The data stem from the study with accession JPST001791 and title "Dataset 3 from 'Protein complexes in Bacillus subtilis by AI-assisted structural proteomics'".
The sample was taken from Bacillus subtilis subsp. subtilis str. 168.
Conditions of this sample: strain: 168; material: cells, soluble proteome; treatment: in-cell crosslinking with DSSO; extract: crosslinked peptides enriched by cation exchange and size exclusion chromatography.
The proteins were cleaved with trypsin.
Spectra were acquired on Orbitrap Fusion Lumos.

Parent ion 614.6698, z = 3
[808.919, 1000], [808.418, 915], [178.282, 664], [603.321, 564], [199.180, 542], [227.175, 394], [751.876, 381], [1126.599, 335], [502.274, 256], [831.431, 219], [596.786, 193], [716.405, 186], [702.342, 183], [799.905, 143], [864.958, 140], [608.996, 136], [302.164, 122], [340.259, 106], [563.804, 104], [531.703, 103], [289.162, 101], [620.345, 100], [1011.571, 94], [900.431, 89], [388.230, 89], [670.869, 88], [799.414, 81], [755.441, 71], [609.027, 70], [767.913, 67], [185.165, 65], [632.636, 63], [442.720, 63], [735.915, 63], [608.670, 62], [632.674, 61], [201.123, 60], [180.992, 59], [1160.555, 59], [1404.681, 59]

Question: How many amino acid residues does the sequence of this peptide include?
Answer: 16 residues in total.

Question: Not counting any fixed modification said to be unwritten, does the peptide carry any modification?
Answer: No, none to report.

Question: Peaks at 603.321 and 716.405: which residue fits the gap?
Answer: Taking the difference yields 113.084, in agreement with leucine or isoleucine (L/I), residue mass 113.084.

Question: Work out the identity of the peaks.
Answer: 289.162 is y2 +NR | 388.230 is y3 +V | 502.274 is y4 +N | 603.321 is y5 +T | 302.164 is y5^2 | 716.405 is y6 +I | 831.431 is y7 +D | 1160.555 is y10 +DDV | 702.342 is y12^2 +DK | 751.876 is y13^2 +V | 808.418 is y14^2 +L | 864.958 is y15^2 +L | 227.175 is b2 +IL | 340.259 is b3 +L | 1011.571 is b9 | 1126.599 is b10 +D | 563.804 is b10^2 | 620.345 is b11^2 +I | 670.869 is b12^2 +T | 799.414 is y14-18^2 | 799.905 is y14-17^2 | 199.180 is a2 | 608.670 is p-18^3 | 608.996 is p-17^3 | 808.919 is y14^2 iso1

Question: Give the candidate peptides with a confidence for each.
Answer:
1. ILLVDKDDVDITNVNR, probability 99%

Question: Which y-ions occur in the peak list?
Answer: y2, y3, y4, y5, y6, y7, y10, y12, y13, y14 and y15.

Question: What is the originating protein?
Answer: tRNA threonylcarbamoyladenosine dehydratase (tcdA, O32037), residues 49 to 64.

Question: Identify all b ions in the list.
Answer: b2, b3, b9, b10, b11 and b12.